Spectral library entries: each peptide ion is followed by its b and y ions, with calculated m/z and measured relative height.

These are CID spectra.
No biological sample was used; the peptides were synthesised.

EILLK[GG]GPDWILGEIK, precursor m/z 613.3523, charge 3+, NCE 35
1. 564.3084 : 1.000 [y(10)^2]
2. 685.3774 : 0.730 [y(11)^2]
3. 559.3450 : 0.280 [y(5)]
4. 446.2609 : 0.210 [y(4)]
5. 741.9194 : 0.150 [y(12)^2]
6. 798.4614 : 0.120 [y(13)^2]
7. 535.7977 : 0.110 [y(9)^2]
8. 469.3021 : 0.070 [b(4)]
9. 672.4291 : 0.060 [y(6)]
10. 243.1339 : 0.040 [b(2)]
11. 356.2180 : 0.040 [b(3)]
12. 260.1969 : 0.030 [y(2)]
13. 429.7578 : 0.030 [y(7)^2]
14. 389.2395 : 0.020 [y(3)]
15. 640.3559 : 0.020 [b(10)^2]
16. 711.4399 : 0.020 [b(5)]
17. 858.5084 : 0.020 [y(7)]
18. 280.1761 : 0.010 [y(5)^2]
19. 336.7182 : 0.010 [y(6)^2]
20. 696.8979 : 0.010 [b(11)^2]
21. 789.9299 : 0.010 [b(13)^2]
22. 1127.6095 : 0.010 [y(10)]

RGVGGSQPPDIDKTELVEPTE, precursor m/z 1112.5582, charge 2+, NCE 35
1. 642.3318 : 1.000 [b(7)]
2. 939.9814 : 0.790 [b(18)^2]
3. 951.4643 : 0.660 [b(10)]
4. 1179.5753 : 0.490 [b(12)]
5. 1064.5483 : 0.300 [b(11)]
6. 1273.6522 : 0.190 [y(11)]
7. 875.4601 : 0.180 [b(17)^2]
8. 1045.5411 : 0.180 [y(9)]
9. 1749.9130 : 0.180 [b(17)]
10. 1878.9556 : 0.140 [b(18)]
11. 1307.6703 : 0.130 [b(13)]
12. 1582.7847 : 0.120 [y(14)]
13. 1039.0316 : 0.110 [b(20)^2]
14. 739.3846 : 0.100 [b(8)]
15. 825.9259 : 0.100 [b(16)^2]
16. 1537.7605 : 0.100 [b(15)]
17. 514.2732 : 0.090 [b(6)]
18. 816.3986 : 0.090 [y(7)]
19. 917.4462 : 0.080 [y(8)]
20. 988.5078 : 0.070 [b(19)^2]
21. 1650.8446 : 0.070 [b(16)]
22. 346.1609 : 0.060 [y(3)]
23. 687.3560 : 0.060 [y(6)]
24. 1160.5681 : 0.050 [y(10)]
25. 475.2035 : 0.040 [y(4)]
26. 769.3839 : 0.040 [b(15)^2]
27. 1408.7179 : 0.030 [b(14)]
28. 427.2412 : 0.020 [b(5)]
29. 532.7778 : 0.020 [b(11)^2]
30. 654.3387 : 0.020 [b(13)^2]
31. 836.4373 : 0.020 [b(9)]
32. 899.4413 : 0.020 [y(16)^2]
33. 370.2197 : 0.010 [b(4)]
34. 476.2358 : 0.010 [b(10)^2]
35. 704.8626 : 0.010 [b(14)^2]
36. 743.3696 : 0.010 [y(13)^2]
37. 1485.7319 : 0.010 [y(13)]

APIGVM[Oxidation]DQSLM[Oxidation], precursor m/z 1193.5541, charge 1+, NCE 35
1. 1028.5081 : 1.000 [b(10)]
2. 700.3334 : 0.450 [b(7)]
3. 828.3920 : 0.400 [b(8)]
4. 912.3801 : 0.330 [y(8)]
5. 915.4241 : 0.290 [b(9)]
6. 585.3065 : 0.160 [b(6)]
7. 756.2903 : 0.160 [y(6)]
8. 1025.4642 : 0.160 [y(9)]
9. 1122.5170 : 0.130 [y(10)]
10. 438.2711 : 0.060 [b(5)]
11. 494.2279 : 0.050 [y(4)]
12. 609.2549 : 0.040 [y(5)]
13. 855.3586 : 0.040 [y(7)]
14. 339.2027 : 0.020 [b(4)]
15. 366.1693 : 0.010 [y(3)]

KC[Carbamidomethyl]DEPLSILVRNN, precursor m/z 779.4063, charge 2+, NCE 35
1. 715.3588 : 1.000 [y(12)^2]
2. 1025.6102 : 0.667 [y(9)]
3. 815.4734 : 0.364 [y(7)]
4. 615.3573 : 0.288 [y(5)]
5. 713.3796 : 0.273 [b(12)^2]
6. 1155.6078 : 0.258 [b(10)]
7. 630.2552 : 0.242 [b(5)]
8. 1154.6528 : 0.227 [y(10)]
9. 656.3581 : 0.182 [b(11)^2]
10. 404.1598 : 0.151 [b(3)]
11. 943.4553 : 0.151 [b(8)]
12. 403.2048 : 0.136 [y(3)]
13. 502.2732 : 0.136 [y(4)]
14. 728.4413 : 0.136 [y(6)]
15. 1269.6797 : 0.136 [y(11)]
16. 1429.7104 : 0.136 [y(12)]
17. 743.3392 : 0.121 [b(6)]
18. 533.2025 : 0.106 [b(4)]
19. 1056.5394 : 0.106 [b(9)]
20. 830.3713 : 0.061 [b(7)]
21. 928.5574 : 0.061 [y(8)]
22. 289.1329 : 0.045 [b(2)]
23. 528.7733 : 0.030 [b(9)^2]
24. 635.3435 : 0.030 [y(11)^2]
25. 372.1733 : 0.015 [b(6)^2]